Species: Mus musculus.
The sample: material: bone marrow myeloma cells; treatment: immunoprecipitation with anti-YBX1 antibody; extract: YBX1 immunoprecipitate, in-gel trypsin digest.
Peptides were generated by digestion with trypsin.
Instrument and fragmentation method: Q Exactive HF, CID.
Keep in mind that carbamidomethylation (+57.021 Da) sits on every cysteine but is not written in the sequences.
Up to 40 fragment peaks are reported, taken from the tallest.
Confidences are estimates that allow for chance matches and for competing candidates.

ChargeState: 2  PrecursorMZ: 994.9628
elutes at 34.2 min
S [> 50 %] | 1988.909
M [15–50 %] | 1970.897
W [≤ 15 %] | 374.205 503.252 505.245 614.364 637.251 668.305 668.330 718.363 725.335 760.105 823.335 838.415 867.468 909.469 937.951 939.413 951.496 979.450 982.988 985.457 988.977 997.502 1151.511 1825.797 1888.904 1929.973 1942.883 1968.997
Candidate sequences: not identified